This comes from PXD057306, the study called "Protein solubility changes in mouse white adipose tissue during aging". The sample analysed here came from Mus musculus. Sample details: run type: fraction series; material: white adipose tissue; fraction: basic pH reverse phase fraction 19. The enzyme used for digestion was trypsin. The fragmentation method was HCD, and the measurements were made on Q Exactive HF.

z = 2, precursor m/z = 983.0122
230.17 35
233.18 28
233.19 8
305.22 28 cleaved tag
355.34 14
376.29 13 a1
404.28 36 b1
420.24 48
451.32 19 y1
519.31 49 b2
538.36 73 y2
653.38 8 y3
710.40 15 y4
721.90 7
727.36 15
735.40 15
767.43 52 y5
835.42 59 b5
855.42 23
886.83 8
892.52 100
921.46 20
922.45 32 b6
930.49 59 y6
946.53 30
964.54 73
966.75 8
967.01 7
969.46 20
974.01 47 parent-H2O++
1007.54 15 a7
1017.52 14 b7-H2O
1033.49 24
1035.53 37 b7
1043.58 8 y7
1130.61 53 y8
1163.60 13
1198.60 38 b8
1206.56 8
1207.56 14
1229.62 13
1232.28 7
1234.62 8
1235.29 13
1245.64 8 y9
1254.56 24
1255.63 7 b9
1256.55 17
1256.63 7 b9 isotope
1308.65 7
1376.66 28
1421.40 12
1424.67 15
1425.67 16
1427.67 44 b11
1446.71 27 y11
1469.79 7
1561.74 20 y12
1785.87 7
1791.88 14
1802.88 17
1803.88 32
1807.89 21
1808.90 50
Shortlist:
- (tmtpro)-VDSNDSLYGGDSK(tmtpro), almost certain, 99%
Mods: a TMTpro tag on the N-terminus and a TMTpro tag on K13
Chemical formula: C71[13C]14H135N17[15N]4O31
Calculated monoisotopic mass: 1963.9984 Da
Error: +5.8 ppm
Bond coverage: 11 of 12
Taxon: Mus musculus
Observed mass: 1964.010 Da
Stretches of unproven order: S3-N4